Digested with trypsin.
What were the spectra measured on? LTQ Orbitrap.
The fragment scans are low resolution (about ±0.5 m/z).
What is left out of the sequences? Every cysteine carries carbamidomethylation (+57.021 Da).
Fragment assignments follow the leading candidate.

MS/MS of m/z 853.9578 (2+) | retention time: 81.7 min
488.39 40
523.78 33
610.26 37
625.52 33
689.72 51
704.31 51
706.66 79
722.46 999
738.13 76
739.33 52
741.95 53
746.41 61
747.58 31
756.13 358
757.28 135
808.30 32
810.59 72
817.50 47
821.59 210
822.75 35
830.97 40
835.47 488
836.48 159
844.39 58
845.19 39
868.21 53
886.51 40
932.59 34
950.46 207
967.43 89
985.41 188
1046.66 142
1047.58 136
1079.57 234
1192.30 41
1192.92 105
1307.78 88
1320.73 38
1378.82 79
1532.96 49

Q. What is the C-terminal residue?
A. R (arginine).

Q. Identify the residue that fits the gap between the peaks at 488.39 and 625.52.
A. Gap 137.13: histidine (H), residue mass 137.06.

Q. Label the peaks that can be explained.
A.
mz,ion
488.39,y4
625.52,y5
722.46,y6
821.59,y7
950.46,y8
1079.57,y9
1192.92,y10
1307.78,y11
1378.82,y12
746.41,y13^2
810.59,y14^2
886.51,b8
985.41,b9
1320.73,b12
1532.96,b14
704.31,y6-H2O
932.59,y8-H2O
610.26,b6-H2O
967.43,b9-H2O
822.75,y7+i

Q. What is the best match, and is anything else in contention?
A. SQIADLEEVPHTIVR
Estimated confidence: near certain, 99%
Next best: none in contention

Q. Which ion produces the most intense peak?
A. The ion y6 accounts for m/z 722.46: the last 6 residues (PHTIVR), charge 1+.